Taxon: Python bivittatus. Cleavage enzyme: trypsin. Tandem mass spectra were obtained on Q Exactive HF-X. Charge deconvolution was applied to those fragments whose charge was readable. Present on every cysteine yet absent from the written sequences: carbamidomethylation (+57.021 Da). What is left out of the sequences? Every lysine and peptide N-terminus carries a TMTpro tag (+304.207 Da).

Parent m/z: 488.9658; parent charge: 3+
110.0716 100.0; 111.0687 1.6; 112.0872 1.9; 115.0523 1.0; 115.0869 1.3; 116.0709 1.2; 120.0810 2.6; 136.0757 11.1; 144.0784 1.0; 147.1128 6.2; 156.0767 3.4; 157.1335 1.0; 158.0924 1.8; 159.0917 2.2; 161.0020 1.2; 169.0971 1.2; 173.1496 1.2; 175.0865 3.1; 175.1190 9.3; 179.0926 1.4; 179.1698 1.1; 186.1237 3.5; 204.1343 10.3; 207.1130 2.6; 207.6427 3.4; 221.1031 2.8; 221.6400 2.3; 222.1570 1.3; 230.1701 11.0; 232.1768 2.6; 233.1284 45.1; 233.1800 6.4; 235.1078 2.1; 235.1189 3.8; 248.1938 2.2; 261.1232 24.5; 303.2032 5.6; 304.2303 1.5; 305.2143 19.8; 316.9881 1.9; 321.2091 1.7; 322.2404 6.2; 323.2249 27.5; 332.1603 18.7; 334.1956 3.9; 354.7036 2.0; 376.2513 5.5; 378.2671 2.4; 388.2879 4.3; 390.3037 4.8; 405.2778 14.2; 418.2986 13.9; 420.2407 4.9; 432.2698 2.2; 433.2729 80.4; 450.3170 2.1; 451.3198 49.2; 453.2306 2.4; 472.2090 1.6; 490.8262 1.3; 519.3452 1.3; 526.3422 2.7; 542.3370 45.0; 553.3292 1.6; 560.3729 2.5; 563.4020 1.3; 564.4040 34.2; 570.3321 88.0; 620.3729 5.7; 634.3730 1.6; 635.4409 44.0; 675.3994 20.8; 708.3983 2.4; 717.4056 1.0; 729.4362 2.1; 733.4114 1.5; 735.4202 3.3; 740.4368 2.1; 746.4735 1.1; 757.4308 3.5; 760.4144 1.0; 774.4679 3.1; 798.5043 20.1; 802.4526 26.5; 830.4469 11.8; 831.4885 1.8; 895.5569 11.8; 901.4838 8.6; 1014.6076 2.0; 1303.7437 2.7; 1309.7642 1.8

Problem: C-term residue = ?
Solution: Lysine, symbol K.

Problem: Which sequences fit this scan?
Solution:
* QHPYALK: 0.99

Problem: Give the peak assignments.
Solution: {"imm H": 110.0716, "imm Y": 136.0757, "int. YA-CO": 207.1130, "int. PY-CO": 233.1284, "int. YA": 235.1078, "int. HP": 235.1189, "int. PY": 261.1232, "whole tag": 305.2143, "int. PYA": 332.1603, "b3 2+": 334.1956, "a1": 405.2778, "b1": 433.2729, "y1": 451.3198, "a2": 542.3370, "y2": 564.4040, "b2": 570.3321, "y3": 635.4409, "y4": 798.5043, "a4": 802.4526, "b4": 830.4469, "y5": 895.5569, "b5": 901.4838}

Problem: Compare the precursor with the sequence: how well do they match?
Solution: Theoretical m/z = 488.9655, thus error = +0.7 ppm.

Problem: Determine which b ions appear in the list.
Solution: b1, b2, b3, b4 and b5.

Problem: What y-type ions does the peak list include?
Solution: y1, y2, y3, y4 and y5.

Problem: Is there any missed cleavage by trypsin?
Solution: No missed cleavages.